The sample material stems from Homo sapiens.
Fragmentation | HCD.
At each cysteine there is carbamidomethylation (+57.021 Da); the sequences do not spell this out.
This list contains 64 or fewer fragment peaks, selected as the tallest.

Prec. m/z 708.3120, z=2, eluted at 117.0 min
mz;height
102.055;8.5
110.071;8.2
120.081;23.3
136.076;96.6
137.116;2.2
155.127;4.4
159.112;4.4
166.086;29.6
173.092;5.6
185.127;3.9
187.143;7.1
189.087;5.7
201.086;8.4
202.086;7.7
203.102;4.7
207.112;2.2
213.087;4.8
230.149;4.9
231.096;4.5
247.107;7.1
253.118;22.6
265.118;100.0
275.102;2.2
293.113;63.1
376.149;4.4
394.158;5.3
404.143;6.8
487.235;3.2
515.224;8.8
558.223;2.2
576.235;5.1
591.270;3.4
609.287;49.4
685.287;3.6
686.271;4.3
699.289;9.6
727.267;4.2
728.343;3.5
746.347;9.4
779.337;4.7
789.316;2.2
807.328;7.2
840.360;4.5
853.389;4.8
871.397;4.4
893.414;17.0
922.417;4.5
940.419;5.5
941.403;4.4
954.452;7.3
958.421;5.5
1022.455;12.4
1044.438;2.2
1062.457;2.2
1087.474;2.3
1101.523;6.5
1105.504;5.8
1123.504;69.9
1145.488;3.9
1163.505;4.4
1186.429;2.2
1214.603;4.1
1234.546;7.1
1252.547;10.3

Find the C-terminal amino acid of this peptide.
Phenylalanine, F.

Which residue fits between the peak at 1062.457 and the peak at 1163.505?
The gap equals 101.048 and corresponds to threonine (T), which has a residue mass of 101.048.

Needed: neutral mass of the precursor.
That works out to 1414.609 Da: (m/z − 1.00728) × 2.

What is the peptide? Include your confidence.
YETEFHPGTTSF (confident)

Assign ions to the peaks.
265.118,a2
136.076,imm. Y
1123.504,y10
293.113,b2
609.287,y6
166.086,y1
120.081,imm. F
253.118,y2
893.414,y8
1022.455,y9
1252.547,y11
746.347,y7
515.224,TEFH internal
102.055,imm. E
110.071,imm. H
807.328,b6
1234.546,y11-H2O
189.087,TS internal
394.158,b3
213.087,ET-H2O internal
779.337,a6
203.102,TT internal
231.096,ET internal
1163.505,b10
376.149,b3-H2O
1145.488,b10-H2O
1044.438,b9-H2O
1062.457,b9
275.102,b2-H2O
789.316,b6-H2O

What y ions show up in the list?
y1, y2, y6, y7, y8, y9, y10 and y11.

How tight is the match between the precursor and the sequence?
Taking 708.3093 as the calculated m/z, the error equals +3.8 ppm.

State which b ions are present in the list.
b2, b3, b6, b9 and b10.

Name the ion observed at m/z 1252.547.
Identity of m/z 1252.547: y11 - the last 11 residues (ETEFHPGTTSF), charge 1+.